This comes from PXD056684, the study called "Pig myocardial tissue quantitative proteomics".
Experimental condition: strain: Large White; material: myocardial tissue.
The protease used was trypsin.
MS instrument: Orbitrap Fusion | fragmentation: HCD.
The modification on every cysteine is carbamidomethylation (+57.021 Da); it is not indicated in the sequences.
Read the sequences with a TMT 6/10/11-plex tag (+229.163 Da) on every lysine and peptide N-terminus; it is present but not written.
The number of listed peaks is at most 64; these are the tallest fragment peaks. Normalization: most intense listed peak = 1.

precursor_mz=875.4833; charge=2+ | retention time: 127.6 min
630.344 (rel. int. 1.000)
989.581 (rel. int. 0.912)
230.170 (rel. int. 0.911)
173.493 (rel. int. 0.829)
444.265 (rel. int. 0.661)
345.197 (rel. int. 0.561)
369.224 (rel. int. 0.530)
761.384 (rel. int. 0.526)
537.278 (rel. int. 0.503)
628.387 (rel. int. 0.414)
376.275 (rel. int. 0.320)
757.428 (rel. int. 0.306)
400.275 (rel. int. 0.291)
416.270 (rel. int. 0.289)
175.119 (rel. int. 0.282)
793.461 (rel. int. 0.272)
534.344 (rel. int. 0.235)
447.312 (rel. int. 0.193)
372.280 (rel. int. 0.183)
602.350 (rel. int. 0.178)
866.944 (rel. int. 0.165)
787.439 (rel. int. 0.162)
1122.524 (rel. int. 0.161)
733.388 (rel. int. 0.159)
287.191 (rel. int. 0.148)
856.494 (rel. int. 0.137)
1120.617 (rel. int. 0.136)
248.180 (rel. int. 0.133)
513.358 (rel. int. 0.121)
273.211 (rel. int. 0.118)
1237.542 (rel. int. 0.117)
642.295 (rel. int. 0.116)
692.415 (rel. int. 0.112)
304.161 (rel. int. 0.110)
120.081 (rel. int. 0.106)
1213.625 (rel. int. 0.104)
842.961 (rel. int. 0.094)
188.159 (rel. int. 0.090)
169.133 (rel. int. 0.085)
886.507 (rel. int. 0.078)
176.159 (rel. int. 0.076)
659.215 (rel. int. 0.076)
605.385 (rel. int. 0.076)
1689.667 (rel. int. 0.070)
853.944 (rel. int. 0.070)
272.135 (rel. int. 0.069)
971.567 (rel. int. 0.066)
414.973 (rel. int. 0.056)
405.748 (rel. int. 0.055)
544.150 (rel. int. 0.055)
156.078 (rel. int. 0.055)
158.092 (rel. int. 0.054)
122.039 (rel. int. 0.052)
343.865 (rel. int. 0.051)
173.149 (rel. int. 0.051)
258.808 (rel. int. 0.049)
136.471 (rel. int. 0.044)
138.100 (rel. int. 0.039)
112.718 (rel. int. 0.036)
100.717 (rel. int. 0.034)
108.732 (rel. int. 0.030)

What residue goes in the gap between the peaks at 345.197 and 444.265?
That is a gap of 99.068, so it matches valine (V) (residue mass 99.068).

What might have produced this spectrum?
1) DVWMPVTSASAK, 99%

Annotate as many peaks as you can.
230.170 (intact tag), 345.197 (b(1)), 376.275 (y(1)), 416.270 (a(2)), 444.265 (b(2)), 447.312 (y(2)), 534.344 (y(3)), 602.350 (a(3)), 605.385 (y(4)), 630.344 (b(3)), 692.415 (y(5)), 733.388 (a(4)), 761.384 (b(4)), 793.461 (y(6)), 971.567 (y(8)-H2O), 989.581 (y(8)), 1120.617 (y(9))
Probable second peptide in the scan: GLIDEVNQDFTNR (2+, m/z 875.45): 175.119 (y(1)), 400.275 (b(2)), 513.358 (b(3)), 537.278 (y(4)), 628.387 (b(4)), 757.428 (b(5)), 856.494 (b(6)), 1213.625 (b(9)), 1237.542 (y(10))